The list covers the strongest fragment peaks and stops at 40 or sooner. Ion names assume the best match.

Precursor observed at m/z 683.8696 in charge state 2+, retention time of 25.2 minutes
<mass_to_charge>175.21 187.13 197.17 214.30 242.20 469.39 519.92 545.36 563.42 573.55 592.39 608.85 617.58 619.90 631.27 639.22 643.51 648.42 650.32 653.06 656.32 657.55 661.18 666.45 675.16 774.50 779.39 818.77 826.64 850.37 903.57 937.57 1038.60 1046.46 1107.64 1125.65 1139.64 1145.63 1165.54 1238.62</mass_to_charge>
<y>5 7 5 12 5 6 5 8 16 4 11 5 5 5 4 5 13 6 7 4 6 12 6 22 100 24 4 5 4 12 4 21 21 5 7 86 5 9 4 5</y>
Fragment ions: y1 175.21 | a2 214.30 | b2 242.20 | y7^2 469.39 | y8^2 519.92 | y4 545.36 | y9^2 563.42 | y10^2 619.90 | y5-NH3 656.32 | a6 666.45 | parent-H2O^2 675.16 | y6 774.50 | y7 937.57 | y8 1038.60 | y9-H2O 1107.64 | y9 1125.65 | y10 1238.62
Sequence: QISTYTQKLER - very strong, 99%
Formula: C59H99N17O20 | Calculated mass: 1365.7252 Da | Error: -0.4 ppm | Bonds covered: 7 of 10 | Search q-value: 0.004 | Measured neutral mass: 1365.725 Da | Residues whose order the peaks leave open: T6-Q7, K8-E10

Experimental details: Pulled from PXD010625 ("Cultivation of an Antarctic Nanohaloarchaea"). Sample details: run type: fraction series; organism: Candidatus Nanohaloarchaeum antarcticus with Halorubrum lacusprofundi (enrichment co-culture); material: cells (whole cell protein extract); extract: SDS-PAGE gel slice, in-gel trypsin digest; fraction: gel slice 52-95 kDa. Enzyme: trypsin. MS used: Orbitrap Fusion Lumos. MS2 resolution: low (0.5 m/z tolerance).